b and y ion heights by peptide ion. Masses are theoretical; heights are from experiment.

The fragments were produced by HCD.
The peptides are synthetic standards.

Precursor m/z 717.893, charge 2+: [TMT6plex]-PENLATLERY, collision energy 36
182.081,170 <y1>
338.182,560 <y2>
456.266,350 <b2>
467.225,70 <y3>
570.308,670 <b3>
580.309,100 <y4>
627.356,430 <b9^2>
681.357,160 <y5>
683.393,820 <b4>
752.394,300 <y6>
754.430,930 <b5>
855.477,1000 <b6>
865.478,210 <y7>
968.561,400 <b7>
979.521,630 <y8>
1097.604,710 <b8>
1108.563,250 <y9>

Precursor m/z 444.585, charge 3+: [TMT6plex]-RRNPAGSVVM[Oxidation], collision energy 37
166.053,820 <y1>
265.122,100 <y2>
271.690,10 <b2^2>
328.711,70 <b3^2>
386.271,30 <b1>
412.756,40 <b5^2>
441.267,130 <b6^2>
484.783,1000 <b7^2>
534.317,670 <b8^2>
542.372,20 <b2>
583.851,120 <b9^2>
656.415,20 <b3>
968.559,50 <b7>
1067.627,40 <b8>

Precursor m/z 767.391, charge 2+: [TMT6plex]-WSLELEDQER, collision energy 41
175.119,1000 <y1>
304.162,110 <y2>
416.250,360 <b1>
432.220,1000 <y3>
503.282,500 <b2>
516.254,20 <y8^2>
547.247,240 <y4>
616.366,290 <b3>
676.290,60 <y5>
745.408,820 <b4>
789.374,200 <y6>
858.492,170 <b5>
918.416,60 <y7>
987.535,90 <b6>
1031.500,50 <y8>
1102.562,120 <b7>
1118.532,190 <y9>

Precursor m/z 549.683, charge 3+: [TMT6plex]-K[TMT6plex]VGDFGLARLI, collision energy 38
132.102,58 <y1>
245.186,58 <y2>
294.218,159 <b1^2>
343.752,101 <b2^2>
372.263,43 <b3^2>
401.287,29 <y3>
429.776,1000 <b4^2>
472.324,43 <y4>
503.310,58 <b5^2>
531.821,377 <b6^2>
585.408,29 <y5>
587.428,14 <b1>
588.363,420 <b7^2>
623.882,232 <b8^2>
642.430,116 <y6>
789.498,435 <y7>
858.545,14 <b4>
904.525,29 <y8>
961.547,72 <y9>
1060.615,72 <y10>
1062.635,14 <b6>

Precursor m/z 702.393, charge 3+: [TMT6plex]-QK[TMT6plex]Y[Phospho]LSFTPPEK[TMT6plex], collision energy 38
120.081,20 <Imm-F>
301.689,280 <y3^2>
350.216,650 <y4^2>
358.229,100 <b1>
376.276,280 <y1>
479.762,100 <b3^2>
505.318,120 <y2>
536.304,170 <b4^2>
579.820,180 <b5^2>
602.371,650 <y3>
653.354,140 <b6^2>
699.424,1000 <y4>
703.878,100 <b7^2>
715.487,30 <b2>
752.404,20 <b8^2>
800.472,100 <y5>
874.475,10 <y10^2>
947.540,20 <y6>
958.516,20 <b3>
1034.572,30 <y7>
1071.600,10 <b4>
1158.632,10 <b5>

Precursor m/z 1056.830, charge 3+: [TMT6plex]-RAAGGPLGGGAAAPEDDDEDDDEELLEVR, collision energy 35
175.119,180 <y1>
274.187,320 <y2>
321.698,30 <b5^2>
370.224,110 <b6^2>
386.271,40 <b1>
403.230,90 <y3>
426.766,90 <b7^2>
455.277,80 <b8^2>
457.308,20 <b2>
483.788,160 <b9^2>
512.298,760 <b10^2>
516.314,90 <y4>
528.346,20 <b3>
547.817,1000 <b11^2>
583.336,790 <b12^2>
585.367,20 <b4>
618.854,230 <b13^2>
629.398,170 <y5>
642.388,60 <b5>
739.441,10 <b6>
758.441,130 <y6>
789.415,50 <b16^2>
846.929,40 <b17^2>
852.525,60 <b7>
887.483,280 <y7>
904.442,50 <b18^2>
909.547,50 <b8>
966.568,30 <b9>
966.895,30 <y16^2>
1002.510,250 <y8>
1023.590,120 <b10>
1094.627,110 <b11>
1117.537,240 <y9>
1141.504,30 <b22^2>
1165.664,170 <b12>
1232.564,160 <y10>
1236.701,230 <b13>
1270.547,20 <b24^2>
1361.607,170 <y11>
1476.634,150 <y12>
1577.823,10 <b16>
1591.661,120 <y13>
1706.688,110 <y14>
1835.730,60 <y15>
1932.783,180 <y16>

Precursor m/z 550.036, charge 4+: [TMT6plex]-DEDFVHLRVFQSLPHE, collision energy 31
148.060,140 <y1>
285.119,220 <y2>
345.197,70 <b1>
382.172,530 <y3>
414.554,60 <b8^3>
447.577,40 <b9^3>
454.914,650 <y11^3>
474.240,120 <b2>
486.735,180 <b6^2>
487.937,130 <y12^3>
536.960,240 <y13^3>
539.286,220 <b11^3>
556.796,90 <y9^2>
568.297,720 <b12^3>
575.302,80 <y14^3>
582.288,110 <y5>
589.267,1000 <b3>
605.991,130 <b13^3>
613.338,380 <y10^2>
618.316,50 <y15^3>
681.867,960 <y11^2>
684.028,90 <b15^3>
731.402,170 <y12^2>
736.335,860 <b4>
744.396,90 <b10^2>
808.425,110 <b11^2>
835.404,320 <b5>
851.941,330 <b12^2>
908.483,250 <b13^2>

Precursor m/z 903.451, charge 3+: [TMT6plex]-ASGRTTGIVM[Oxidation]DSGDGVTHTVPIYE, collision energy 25
311.124,160 <y2>
521.261,1000 <y4>
536.819,10 <b9^2>
610.337,20 <b10^2>
620.329,80 <y5>
667.850,170 <b11^2>
721.377,40 <y6>
797.391,190 <b14^2>
858.436,30 <y7>
875.436,50 <b16^2>
925.959,80 <b17^2>
959.483,20 <y8>
994.489,90 <b18^2>
1045.013,140 <b19^2>
1094.547,740 <b20^2>
1115.573,40 <y10>

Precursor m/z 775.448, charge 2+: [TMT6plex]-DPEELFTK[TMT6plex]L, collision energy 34
345.197,1000 <b1>
442.250,20 <b2>
489.360,110 <y2>
571.292,70 <b3>
590.407,140 <y3>
603.353,10 <y8^2>
700.335,140 <b4>
709.900,100 <b8^2>
737.476,130 <y4>
813.419,90 <b5>
850.560,70 <y5>
960.488,50 <b6>
979.603,40 <y6>
1061.535,20 <b7>
1108.645,10 <y7>
1205.698,240 <y8>